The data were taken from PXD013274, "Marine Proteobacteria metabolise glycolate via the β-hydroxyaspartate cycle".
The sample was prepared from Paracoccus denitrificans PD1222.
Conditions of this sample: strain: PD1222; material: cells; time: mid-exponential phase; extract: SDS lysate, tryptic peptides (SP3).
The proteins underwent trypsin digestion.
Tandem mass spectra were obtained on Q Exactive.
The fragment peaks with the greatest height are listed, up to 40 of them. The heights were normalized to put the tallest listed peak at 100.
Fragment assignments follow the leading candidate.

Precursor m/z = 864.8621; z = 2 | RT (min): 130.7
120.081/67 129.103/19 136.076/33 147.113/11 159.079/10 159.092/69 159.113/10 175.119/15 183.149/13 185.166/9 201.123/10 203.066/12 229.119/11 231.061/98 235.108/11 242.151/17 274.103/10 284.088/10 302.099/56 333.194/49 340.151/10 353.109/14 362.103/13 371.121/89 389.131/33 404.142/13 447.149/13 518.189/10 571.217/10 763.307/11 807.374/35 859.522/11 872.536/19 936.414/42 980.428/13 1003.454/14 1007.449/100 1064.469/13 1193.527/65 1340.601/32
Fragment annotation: 147.113 [y1 +K]; 333.194 [y2 +W]; 807.374 [y6]; 936.414 [y7 +E]; 1007.449 [y8 +A]; 1193.527 [y9 +W]; 1340.601 [y10 +F]; 231.061 [b2 +DD]; 302.099 [b3 +A]; 389.131 [b4 +S]; 129.103 [y1-H2O]; 284.088 [b3-H2O]; 371.121 [b4-H2O]; 518.189 [b5-H2O]; 203.066 [a2]; 274.103 [a3]; 201.123 [int. DL-CO]; 229.119 [int. DL]; 235.108 [int. SF]; 362.103 [int. MDD]; 120.081 [immonium F]; 159.092 [immonium W]
First choice: DDASFWAEMDDLWK
Confidence in the match: very high
Explained intensity: 77%
Backbone bonds with an ion: 9 of 13
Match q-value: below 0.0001
From protein: Tryptophan synthase beta chain (trpB, A1B8L3)
Species: Paracoccus denitrificans